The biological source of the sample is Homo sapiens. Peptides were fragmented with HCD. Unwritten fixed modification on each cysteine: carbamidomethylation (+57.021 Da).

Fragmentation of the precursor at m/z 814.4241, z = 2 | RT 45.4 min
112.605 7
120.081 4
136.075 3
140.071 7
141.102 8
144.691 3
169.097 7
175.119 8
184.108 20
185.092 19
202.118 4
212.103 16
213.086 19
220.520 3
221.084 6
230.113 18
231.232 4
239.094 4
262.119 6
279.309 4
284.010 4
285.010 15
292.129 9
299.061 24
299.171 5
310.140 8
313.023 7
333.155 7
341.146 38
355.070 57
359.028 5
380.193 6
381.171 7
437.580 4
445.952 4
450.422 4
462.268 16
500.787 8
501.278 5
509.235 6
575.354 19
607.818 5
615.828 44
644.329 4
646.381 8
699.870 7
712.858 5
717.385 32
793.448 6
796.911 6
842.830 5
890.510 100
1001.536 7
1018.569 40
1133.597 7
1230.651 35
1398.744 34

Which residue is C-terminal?
Arginine, R.

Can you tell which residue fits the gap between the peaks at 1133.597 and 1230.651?
Gap 97.054: proline (P), residue mass 97.053.

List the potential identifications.
QTPAPDQPFALSTVR
Reliability: 99%

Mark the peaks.
120.08  F immonium
141.10  int. PA-28
169.10  int. PA
175.12  y1
202.12  a2
212.10  b2-18
213.09  b2-17
230.11  b2
299.17  a3
310.14  b3-17
341.15  int. PDQ
380.19  b4-18
462.27  y4
500.79  y9-18^2
501.28  y9-17^2
509.24  int. PAPDQ
575.35  y5
615.83  y11^2
646.38  y6
699.87  y13^2
793.45  y7
890.51  y8
1001.54  y9-17
1018.57  y9
1133.60  y10
1230.65  y11
1398.74  y13

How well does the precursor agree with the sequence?
The theoretical value, m/z 814.4256, yields a relative error of -1.8 ppm.

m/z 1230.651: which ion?
The peak at m/z 1230.651 belongs to y11, i.e. the last 11 residues (PDQPFALSTVR), charge 1+.

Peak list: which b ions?
b2.

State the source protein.
Holocytochrome c-type synthase (HCCS, P53701), residues 90 to 104.